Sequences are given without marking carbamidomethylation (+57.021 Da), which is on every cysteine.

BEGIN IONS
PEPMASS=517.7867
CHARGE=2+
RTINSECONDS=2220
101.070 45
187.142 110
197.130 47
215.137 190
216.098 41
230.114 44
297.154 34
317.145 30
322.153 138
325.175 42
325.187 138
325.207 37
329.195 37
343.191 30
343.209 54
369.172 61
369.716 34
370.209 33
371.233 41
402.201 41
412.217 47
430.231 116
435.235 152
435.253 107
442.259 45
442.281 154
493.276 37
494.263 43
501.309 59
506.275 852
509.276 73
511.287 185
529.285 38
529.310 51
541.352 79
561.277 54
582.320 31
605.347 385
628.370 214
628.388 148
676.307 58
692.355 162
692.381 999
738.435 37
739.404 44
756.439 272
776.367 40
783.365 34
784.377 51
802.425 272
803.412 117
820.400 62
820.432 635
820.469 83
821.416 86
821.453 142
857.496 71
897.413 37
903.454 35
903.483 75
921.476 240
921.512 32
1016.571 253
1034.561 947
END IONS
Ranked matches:
1. LTQSVAIM[+15.9949]R 0.99
Chemical formula: C43H79N13O14S
Error: -0.2 ppm
Explained intensity: 73%
Backbone bonds with an ion: 7 of 8
Interpreted peaks: 101.070 imm Q; 187.142 a2+; 197.130 b2-H2O+; 215.137 b2+; 216.098 int. QS; 230.114 int. TQ; 317.145 int. TQS; 322.153 y2+; 325.187 b3-H2O+; 343.191 b3+; 402.201 y7-NH3++; 412.217 b4-H2O+; 430.231 b4+; 435.235 y3+; 506.275 y4+; 509.276 parent-NH3++; 511.287 b5-H2O+; 582.320 b6-H2O+; 605.347 y5+; 628.370 y6-CH4SO+; 692.381 y6+; 756.439 y7-CH4SO+; 802.425 y7-H2O+; 803.412 y7-NH3+; 820.432 y7+; 903.483 y8-H2O+; 921.476 y8+; 1034.561 parent+

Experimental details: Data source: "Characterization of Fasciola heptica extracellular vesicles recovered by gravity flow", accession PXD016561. The specimen is from Fasciola hepatica. The sample: material: extracellular vesicles from excretory-secretory products; time: adult stage, 5 h culture; extract: gravity flow dialysis isolation. The peptides result from digestion with trypsin.